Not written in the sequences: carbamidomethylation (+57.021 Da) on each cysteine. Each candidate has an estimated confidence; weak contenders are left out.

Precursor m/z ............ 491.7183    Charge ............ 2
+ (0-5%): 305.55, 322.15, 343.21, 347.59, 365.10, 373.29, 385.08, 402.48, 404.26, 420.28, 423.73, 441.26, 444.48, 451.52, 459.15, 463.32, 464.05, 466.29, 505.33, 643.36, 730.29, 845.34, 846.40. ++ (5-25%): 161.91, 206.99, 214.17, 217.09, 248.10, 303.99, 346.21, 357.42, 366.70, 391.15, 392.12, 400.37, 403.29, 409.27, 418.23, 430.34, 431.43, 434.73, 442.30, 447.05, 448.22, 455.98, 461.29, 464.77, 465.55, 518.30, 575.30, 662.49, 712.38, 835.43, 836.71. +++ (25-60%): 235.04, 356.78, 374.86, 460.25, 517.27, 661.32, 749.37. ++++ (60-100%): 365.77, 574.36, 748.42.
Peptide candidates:
- M[+15.9949]SSSRLGGGD [likely]
- M[+15.9949]SSSLRGGGD [unlikely]
The order of two neighbouring residues is in doubt.
Precursor neutral mass: 981.422 Da
Peak annotations (top candidate): 365.77 y8-H2O++, 748.42 y8, 574.36 y6, 661.32 y7, 235.04 b2, 374.86 y8++, 749.37 y8 isotope, 206.99 a2, 662.49 y7 isotope, 303.99 b3-H2O, 575.30 y6 isotope, 391.15 b4-H2O, 835.43 y9, 418.23 y5, 409.27 b4, 217.09 b2-H2O, 248.10 y3, 643.36 y7-H2O, 322.15 b3, 730.29 y8-H2O

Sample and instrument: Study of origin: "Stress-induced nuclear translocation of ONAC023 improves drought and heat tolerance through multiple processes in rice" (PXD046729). Taxon: Oryza sativa. The sample: strain: Zhonghua 11 (japonica); material: seedlings; extract: anti-FLAG immunoprecipitation, in-gel trypsin digest. Spectra were acquired on LTQ Orbitrap Velos. Fragments were measured at unit resolution, so match them within 0.5 m/z.